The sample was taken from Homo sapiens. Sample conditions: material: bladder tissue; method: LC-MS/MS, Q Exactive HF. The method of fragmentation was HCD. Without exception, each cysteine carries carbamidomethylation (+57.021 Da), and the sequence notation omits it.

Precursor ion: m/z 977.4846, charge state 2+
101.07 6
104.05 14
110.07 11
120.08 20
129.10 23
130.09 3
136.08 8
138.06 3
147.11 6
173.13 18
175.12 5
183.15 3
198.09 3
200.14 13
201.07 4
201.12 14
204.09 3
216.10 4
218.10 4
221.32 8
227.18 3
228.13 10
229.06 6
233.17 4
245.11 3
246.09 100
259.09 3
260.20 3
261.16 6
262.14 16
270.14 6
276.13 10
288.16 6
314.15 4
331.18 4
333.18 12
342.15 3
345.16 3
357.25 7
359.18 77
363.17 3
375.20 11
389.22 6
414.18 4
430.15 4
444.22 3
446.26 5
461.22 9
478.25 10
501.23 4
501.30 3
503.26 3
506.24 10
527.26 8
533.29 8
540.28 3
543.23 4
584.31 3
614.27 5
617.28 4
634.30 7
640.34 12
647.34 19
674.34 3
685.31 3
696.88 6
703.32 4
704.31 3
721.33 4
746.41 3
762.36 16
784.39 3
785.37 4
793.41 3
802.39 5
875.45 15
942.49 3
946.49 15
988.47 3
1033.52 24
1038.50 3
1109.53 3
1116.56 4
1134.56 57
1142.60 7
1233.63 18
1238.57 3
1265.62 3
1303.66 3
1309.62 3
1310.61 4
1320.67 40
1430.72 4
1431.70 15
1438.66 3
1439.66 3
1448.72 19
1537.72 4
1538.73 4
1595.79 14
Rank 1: MNLFQSVTSALDNSLAKD (very high)
PTMs: none; Molecular formula: C83H136N22O30S; Calculated mass: 1952.9513 Da; Matched intensity: 75%; Bond coverage: 15 of 17; Source protein: 2-oxoisovalerate dehydrogenase subunit beta, mitochondrial (BCKDHB, P21953); Residues: 71-88; Organism: Homo sapiens; Observed mass: 1952.955 Da; Order not fixed by the main ion series: M1-N2, K17-D18
Labelled peaks: [(262.14, "y2 +KD"), (333.18, "y3 +A"), (446.26, "y4 +L"), (533.29, "y5 +S"), (647.34, "y6 +N"), (762.36, "y7 +D"), (875.45, "y8 +L"), (946.49, "y9 +A"), (1033.52, "y10 +S"), (1134.56, "y11 +T"), (1233.63, "y12 +V"), (1320.67, "y13 +S"), (1448.72, "y14 +Q"), (1595.79, "y15 +F"), (246.09, "b2 +MN"), (359.18, "b3 +L"), (506.24, "b4 +F"), (634.30, "b5 +Q"), (721.33, "b6 +S"), (245.11, "y2-NH3"), (1116.56, "y11-H2O"), (1430.72, "y14-H2O"), (1431.70, "y14-NH3"), (229.06, "b2-NH3"), (342.15, "b3-NH3"), (617.28, "b5-NH3"), (703.32, "b6-H2O"), (704.31, "b6-NH3"), (802.39, "b7-H2O"), (218.10, "a2"), (331.18, "a3"), (478.25, "a4"), (173.13, "int(VT-CO)"), (198.09, "int(QS-H2O)"), (200.14, "int(AK)"), (201.12, "int(VT)"), (216.10, "int(QS)"), (228.13, "int(NL)"), (233.17, "int(LF-CO)"), (261.16, "int(LF)"), (270.14, "int(SVT-H2O)"), (276.13, "int(FQ)"), (288.16, "int(SVT)"), (345.16, "int(FQS-H2O)"), (363.17, "int(FQS)"), (375.20, "int(NLF)"), (389.22, "int(LFQ)"), (503.26, "int(NLFQ)"), (101.07, "imm Q"), (104.05, "imm M"), (120.08, "imm F")]